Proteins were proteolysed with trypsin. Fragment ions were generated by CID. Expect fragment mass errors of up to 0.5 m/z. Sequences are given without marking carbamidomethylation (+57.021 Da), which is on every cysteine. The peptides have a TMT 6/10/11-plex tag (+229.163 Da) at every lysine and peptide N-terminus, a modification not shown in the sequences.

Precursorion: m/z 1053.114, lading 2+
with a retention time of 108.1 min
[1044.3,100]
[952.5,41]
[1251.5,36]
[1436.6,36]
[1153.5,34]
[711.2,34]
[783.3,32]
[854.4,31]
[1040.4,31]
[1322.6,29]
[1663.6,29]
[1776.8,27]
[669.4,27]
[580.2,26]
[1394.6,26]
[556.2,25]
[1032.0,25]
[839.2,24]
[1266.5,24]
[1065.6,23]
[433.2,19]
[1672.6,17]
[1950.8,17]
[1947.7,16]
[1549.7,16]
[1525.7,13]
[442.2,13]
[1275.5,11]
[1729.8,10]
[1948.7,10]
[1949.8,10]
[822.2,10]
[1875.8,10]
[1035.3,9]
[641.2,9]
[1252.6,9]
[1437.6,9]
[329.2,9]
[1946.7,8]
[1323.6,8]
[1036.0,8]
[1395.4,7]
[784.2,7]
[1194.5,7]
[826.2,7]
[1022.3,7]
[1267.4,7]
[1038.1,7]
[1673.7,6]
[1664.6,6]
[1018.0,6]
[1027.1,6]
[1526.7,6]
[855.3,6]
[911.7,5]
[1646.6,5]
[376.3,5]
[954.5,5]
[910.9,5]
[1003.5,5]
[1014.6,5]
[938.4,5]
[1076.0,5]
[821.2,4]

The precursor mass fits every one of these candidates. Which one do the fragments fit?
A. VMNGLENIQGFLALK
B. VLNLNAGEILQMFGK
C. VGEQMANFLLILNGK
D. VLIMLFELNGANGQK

B
Matched b and y ions stand at 4 for A, 28 for B, 6 for C and 8 for D.

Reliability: 0.99
Explained peaks:
1044.3 parent-H2O++
952.5 y6+
1251.5 y9+
1436.6 y11+
1153.5 b9+
711.2 y4+
783.3 b5+
854.4 b6+
1040.4 b8+
1322.6 y10+
1663.6 y13+
1776.8 y14+
669.4 b4+
580.2 y3+
1394.6 b11+
556.2 b3+
839.2 y5+
1266.5 b10+
1065.6 y7+
433.2 y2+
1672.6 b13+
1549.7 y12+
1525.7 b12+
442.2 b2+
1729.8 b14+
822.2 y5-NH3+
641.2 a4+
1252.6 y9+ isotope
1437.6 y11+ isotope
329.2 b1+
1323.6 y10+ isotope
1395.4 b11+ isotope
784.2 b5+ isotope
1194.5 y8+
826.2 a6+
1022.3 b8-H2O+
1267.4 b10+ isotope
1673.7 b13+ isotope
1664.6 y13+ isotope
1526.7 b12+ isotope
855.3 b6+ isotope
1646.6 y13-NH3+
376.3 y1+
821.2 y5-H2O+